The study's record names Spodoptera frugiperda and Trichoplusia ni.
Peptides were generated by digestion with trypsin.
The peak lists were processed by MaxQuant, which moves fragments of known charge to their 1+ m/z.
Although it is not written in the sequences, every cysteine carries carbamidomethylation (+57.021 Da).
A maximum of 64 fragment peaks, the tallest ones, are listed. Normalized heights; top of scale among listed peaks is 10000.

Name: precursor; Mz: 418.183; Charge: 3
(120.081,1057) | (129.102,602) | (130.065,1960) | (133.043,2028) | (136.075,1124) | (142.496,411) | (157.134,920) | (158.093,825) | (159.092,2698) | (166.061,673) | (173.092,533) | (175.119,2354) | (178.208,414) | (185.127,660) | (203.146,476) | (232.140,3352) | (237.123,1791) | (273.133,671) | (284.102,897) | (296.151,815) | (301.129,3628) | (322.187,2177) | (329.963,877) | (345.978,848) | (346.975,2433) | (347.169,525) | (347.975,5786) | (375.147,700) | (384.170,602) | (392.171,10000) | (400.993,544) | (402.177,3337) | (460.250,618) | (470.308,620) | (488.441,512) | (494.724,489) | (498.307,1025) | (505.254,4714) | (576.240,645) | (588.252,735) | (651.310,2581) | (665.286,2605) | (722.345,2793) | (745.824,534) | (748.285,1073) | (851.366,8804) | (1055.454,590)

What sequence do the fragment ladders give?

Precursor neutral mass is 1251.527 Da (m/z 418.183, charge state 3+).

With water plus a proton (19.018) as the starting point, the y ladder from the C-terminus reads:
y1 175.119: +156.101 = R
y2 232.140: +57.021 = G
y3 392.171: +160.031 = C(+57.02)
y4 505.254: +113.083 = L/I
y5 665.286: +160.032 = C(+57.02)
y6 851.366: +186.080 = W
From the end of the y ladder to the whole peptide (MH+): 401.17 = residues left unassigned

Beginning at a proton (1.007), read the b ions from the N-terminus:
b? 402.177: +401.170 = residues left unassigned
b? 588.252: +186.075 = W
b? 748.285: +160.033 = C(+57.02)

Together the steps give [401.170 Da]WCLCGR, with each open stretch written as its mass. Mass does not tell L from I, so L stands for either.

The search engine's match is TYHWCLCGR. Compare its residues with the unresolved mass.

401.170 = TYH (calculated 401.170)
Peptide mass: 1251.528 Da (calculated).

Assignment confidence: 0.99
Identified fragments:
175.12 y1
232.14 y2
392.17 y3
505.25 y4
665.29 y5
851.37 y6
576.24 y8^2
402.18 b3
588.25 b4
748.29 b5
158.09 y1-NH3
375.15 y3-NH3
384.17 b3-H2O
237.12 a2
273.13 YH-CO internal
301.13 YH internal
133.04 C(cam) immonium
136.08 Y immonium
159.09 W immonium